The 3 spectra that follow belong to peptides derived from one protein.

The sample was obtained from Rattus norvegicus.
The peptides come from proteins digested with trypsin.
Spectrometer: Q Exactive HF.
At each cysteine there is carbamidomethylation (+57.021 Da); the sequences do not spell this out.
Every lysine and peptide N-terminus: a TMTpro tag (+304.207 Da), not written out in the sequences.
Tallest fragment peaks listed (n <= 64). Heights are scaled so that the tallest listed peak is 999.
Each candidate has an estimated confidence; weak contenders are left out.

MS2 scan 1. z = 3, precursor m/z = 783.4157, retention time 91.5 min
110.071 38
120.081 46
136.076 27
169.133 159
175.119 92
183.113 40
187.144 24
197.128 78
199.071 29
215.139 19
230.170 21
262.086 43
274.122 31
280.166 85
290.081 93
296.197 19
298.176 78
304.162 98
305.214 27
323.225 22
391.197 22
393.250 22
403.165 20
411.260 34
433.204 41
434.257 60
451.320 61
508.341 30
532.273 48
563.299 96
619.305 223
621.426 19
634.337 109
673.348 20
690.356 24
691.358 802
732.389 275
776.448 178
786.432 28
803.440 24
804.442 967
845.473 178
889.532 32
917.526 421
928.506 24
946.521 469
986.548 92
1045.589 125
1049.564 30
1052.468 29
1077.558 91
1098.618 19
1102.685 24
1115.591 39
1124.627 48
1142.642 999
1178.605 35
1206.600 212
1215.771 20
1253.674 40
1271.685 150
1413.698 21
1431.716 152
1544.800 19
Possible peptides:
1. EEAGLLCEPVTLLSVEER: 99%
Peak assignments:
169.133	internal PV-28
175.119	y1
187.144	internal TL-28
197.128	internal PV
215.139	internal TL
262.086	internal CE-28
274.122	internal LC
280.166	internal PVT-18
290.081	internal CE
298.176	internal PVT
304.162	y2
305.214	cleaved tag
403.165	internal LCE
411.260	internal PVTL
433.204	y3
434.257	b1
532.273	y4
563.299	b2
619.305	y5
634.337	b3
673.348	b4-18
691.358	b4
732.389	y6
776.448	a5
786.432	b5-18
804.442	b5
845.473	y7
889.532	a6
917.526	b6
928.506	y8-18
946.521	y8
1045.589	y9
1049.564	a7
1077.558	b7
1124.627	y10-18
1142.642	y10
1178.605	a8
1206.600	b8
1253.674	y11-18
1271.685	y11
1413.698	y12-18
1431.716	y12
1544.800	y13

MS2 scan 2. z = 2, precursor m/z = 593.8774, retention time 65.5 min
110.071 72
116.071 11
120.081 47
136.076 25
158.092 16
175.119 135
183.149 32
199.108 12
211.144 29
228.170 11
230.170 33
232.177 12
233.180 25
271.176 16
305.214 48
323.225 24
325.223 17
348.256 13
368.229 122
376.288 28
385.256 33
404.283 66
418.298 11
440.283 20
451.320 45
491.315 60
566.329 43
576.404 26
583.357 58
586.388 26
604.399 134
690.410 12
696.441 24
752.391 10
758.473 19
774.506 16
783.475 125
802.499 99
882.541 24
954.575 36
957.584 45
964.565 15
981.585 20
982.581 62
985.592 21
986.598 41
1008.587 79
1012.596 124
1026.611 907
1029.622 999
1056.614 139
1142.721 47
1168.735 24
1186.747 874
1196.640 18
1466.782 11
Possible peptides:
1. VSLPTPLR: 99%
Peak assignments:
158.092	y1-17
175.119	y1
271.176	y2-17
305.214	cleaved tag
368.229	y3-17
376.288	a1
385.256	y3
404.283	b1
491.315	b2
566.329	y5-17
576.404	a3
583.357	y5
586.388	b3-18
604.399	b3
696.441	y6
774.506	a5
783.475	y7
802.499	b5
1186.747	parent

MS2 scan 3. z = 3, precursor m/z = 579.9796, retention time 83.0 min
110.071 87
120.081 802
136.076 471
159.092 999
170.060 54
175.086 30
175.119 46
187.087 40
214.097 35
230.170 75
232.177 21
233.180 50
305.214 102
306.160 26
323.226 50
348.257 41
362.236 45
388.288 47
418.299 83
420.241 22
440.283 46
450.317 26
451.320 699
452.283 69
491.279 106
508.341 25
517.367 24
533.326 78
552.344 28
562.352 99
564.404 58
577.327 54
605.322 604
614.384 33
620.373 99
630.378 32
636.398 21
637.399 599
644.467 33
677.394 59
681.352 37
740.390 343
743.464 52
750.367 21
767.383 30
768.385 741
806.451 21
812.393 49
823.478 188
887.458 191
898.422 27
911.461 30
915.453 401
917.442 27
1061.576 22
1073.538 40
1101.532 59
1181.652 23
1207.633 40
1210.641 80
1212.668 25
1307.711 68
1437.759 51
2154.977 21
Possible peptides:
1. GENYFWWK: 99%
Peak assignments:
120.081	Imm-F
136.076	Imm-Y
159.092	Imm-W
305.214	cleaved tag
362.236	b1
451.320	y1
491.279	b2
577.327	a3
605.322	b3
620.373	y2-17
637.399	y2
740.390	a4
750.367	b4-18
768.385	b4
806.451	y3-17
823.478	y3
887.458	a5
898.422	b5-17
915.453	b5
1073.538	a6
1101.532	b6

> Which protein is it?
8-oxo-dGDP phosphatase NUDT18 (Nudt18, Q641Y7).

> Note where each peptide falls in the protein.
EEAGLLCEPVTLLSVEER (94-111), VSLPTPLR (148-155), GENYFWWK (292-299).

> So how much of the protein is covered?
34 of 323 residues covered (11%).